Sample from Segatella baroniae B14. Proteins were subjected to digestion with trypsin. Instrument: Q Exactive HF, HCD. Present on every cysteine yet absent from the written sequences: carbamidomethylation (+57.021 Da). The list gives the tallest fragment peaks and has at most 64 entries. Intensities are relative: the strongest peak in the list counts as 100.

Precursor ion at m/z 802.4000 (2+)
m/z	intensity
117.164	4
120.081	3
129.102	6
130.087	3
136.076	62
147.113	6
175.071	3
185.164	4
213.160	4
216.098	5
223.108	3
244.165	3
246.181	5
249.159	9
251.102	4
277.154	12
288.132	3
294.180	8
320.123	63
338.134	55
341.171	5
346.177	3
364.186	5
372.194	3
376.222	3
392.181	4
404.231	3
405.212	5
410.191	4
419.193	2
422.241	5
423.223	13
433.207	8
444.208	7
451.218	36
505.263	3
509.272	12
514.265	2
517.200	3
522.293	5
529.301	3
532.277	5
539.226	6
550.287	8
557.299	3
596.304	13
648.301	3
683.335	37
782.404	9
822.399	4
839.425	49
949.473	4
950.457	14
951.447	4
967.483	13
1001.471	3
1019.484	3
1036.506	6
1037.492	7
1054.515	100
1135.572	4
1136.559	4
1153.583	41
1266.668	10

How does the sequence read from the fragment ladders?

The precursor at m/z 802.4000 with charge 2+ has a neutral mass of 1602.785 Da.

y ions in order from the C-terminus, measured from water plus a proton (19.018):
y1 147.113: +128.095 = K
y2 294.180: +147.067 = F
y3 422.241: +128.061 = Q
y4 509.272: +87.031 = S
y5 596.304: +87.032 = S
y6 683.335: +87.031 = S
y7 782.404: +99.069 = V
y8 839.425: +57.021 = G
y9 967.483: +128.058 = Q
y10 1054.515: +87.032 = S
y11 1153.583: +99.068 = V
y12 1266.668: +113.085 = L/I
What remains between the final y ion and the whole peptide (MH+)? 337.12 = unidentified residues

b series read N-terminus first; origin at a proton (1.007):
b2 175.071: +174.064 = possibly S + S
b3 338.134: +163.063 = Y
b4 451.218: +113.084 = L/I
b5 550.287: +99.069 = V
b ion 822.399: +272.112 = unidentified residues

The steps fix <gap 174.064>YLVSQGVSSSQFK, where a mass stands for residues that they leave open. L is written for L/I.

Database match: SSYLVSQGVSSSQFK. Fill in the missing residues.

SS accounts for the 174.064 gap (calc. 174.064).
Calculated mass 1602.789 Da; observed 1602.785 Da.

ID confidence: near certain, 99%
Ion assignments: y10 (1054.515) | b3-H2O (320.123) | immonium Y (136.076) | b3 (338.134) | y8 (839.425) | y11 (1153.583) | y6 (683.335) | b4 (451.218) | y9-NH3 (950.457) | a4 (423.223) | y9 (967.483) | y5 (596.304) | y4 (509.272) | y2-NH3 (277.154) | y12 (1266.668) | y7 (782.404) | y2 (294.180) | b4-H2O (433.207) | b5 (550.287) | y10-NH3 (1037.492) | y1 (147.113) | y10-H2O (1036.506) | y1-H2O (129.102) | internal SQ (216.098) | a5 (522.293) | b5-H2O (532.277) | internal SYL (364.186) | y3 (422.241) | y3-NH3 (405.212) | y11-NH3 (1136.559) | internal LV-CO (185.164) | y9-H2O (949.473) | internal SY (251.102) | b8 (822.399) | internal LV (213.160) | y11-H2O (1135.572) | internal YLV (376.222) | y1-NH3 (130.087) | immonium F (120.081) | y3-H2O (404.231) | b2 (175.071) | internal SYL-H2O (346.177) | internal SY-CO (223.108)